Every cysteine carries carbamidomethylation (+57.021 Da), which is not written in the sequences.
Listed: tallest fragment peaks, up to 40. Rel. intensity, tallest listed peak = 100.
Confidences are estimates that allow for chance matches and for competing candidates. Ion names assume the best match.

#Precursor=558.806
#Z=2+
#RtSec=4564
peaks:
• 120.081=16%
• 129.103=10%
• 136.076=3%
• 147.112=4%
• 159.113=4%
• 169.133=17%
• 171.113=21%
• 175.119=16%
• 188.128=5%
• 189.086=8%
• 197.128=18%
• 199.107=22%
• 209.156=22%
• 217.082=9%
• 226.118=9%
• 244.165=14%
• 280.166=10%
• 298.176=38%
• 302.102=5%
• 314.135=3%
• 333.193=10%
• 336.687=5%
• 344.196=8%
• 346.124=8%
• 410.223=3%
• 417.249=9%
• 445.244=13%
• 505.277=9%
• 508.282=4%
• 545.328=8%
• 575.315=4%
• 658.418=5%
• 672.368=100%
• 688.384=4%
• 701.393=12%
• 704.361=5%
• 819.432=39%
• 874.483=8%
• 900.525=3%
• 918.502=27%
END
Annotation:
175.119	y1 +R
575.315	y5
672.368	y6 +P
336.687	y6(2+)
819.432	y7 +F
410.223	y7(2+)
918.502	y8 +V
508.282	y9(2+) +P
199.107	b2 +TP
298.176	b3 +V
445.244	b4 +F
280.166	b3-18
171.113	a2
417.249	a4
169.133	internal PV-28
197.128	internal PV
344.196	internal PVF
120.081	imm F
Best hit: TPVFPTLADR [firm, 99%]
Modifications: none | Cleavages seen: 6 of 9 | Protein: GTPase Obg (obgE, A0A3S6QQ17) | Position in protein: 337-346 | Precursor neutral mass: 1115.597 Da | Residues the ladder does not order: T6-D9

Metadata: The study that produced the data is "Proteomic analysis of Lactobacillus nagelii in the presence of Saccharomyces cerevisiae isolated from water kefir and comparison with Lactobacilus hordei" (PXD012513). Recorded for this sample: organism: Liquorilactobacillus hordei; strain: TMW 1.1822; material: whole culture cells; treatment: none (single culture); time: 10 hour; medium: water kefir medium. Proteolytic enzyme: trypsin. Acquired on Q Exactive HF with HCD.